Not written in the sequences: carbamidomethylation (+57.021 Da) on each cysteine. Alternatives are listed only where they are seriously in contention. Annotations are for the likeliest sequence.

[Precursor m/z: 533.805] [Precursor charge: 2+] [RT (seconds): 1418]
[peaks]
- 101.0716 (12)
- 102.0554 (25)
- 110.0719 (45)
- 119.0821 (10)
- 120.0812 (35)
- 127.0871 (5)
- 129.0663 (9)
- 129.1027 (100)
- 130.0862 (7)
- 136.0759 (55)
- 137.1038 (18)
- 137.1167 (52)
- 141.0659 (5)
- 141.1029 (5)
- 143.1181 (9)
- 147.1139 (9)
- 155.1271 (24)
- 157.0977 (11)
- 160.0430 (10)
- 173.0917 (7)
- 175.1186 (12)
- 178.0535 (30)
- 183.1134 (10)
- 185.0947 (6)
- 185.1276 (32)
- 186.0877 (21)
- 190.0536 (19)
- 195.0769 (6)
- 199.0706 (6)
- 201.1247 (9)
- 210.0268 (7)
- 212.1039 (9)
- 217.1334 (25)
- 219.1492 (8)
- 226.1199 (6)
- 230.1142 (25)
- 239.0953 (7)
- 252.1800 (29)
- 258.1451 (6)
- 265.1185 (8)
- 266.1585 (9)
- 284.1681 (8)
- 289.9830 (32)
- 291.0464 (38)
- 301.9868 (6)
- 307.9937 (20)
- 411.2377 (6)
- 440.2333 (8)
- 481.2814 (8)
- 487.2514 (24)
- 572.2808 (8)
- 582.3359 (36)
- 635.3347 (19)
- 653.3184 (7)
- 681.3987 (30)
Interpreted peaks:
- 129.10: a2
- 137.12: y1-H2O
- 582.34: y5
- 681.40: y6
- 252.18: y2
- 155.13: y1
- 101.07: imm Q
- 157.10: b2
- 481.28: y4
- 258.15: b3
Candidate peptides:
1. GVTQVTTQPK[Label:13C(6)15N(2)] [firm, 99%]
Mods: a heavy SILAC label on K10; Formula: C39[13C]6H79N11[15N]2O16; Monoisotopic mass: 1065.5910 Da; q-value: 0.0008; Source protein: mRNA-capping enzyme (RNGTT, O60942); Location: 240-249; Precursor neutral mass: 1065.595 Da; Residues whose order the peaks leave open: G1-V2, T7-Q8

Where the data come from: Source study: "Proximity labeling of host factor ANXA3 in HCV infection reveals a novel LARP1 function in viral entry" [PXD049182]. Digest: trypsin. The fragmentation method was HCD, and the measurements were made on Q Exactive.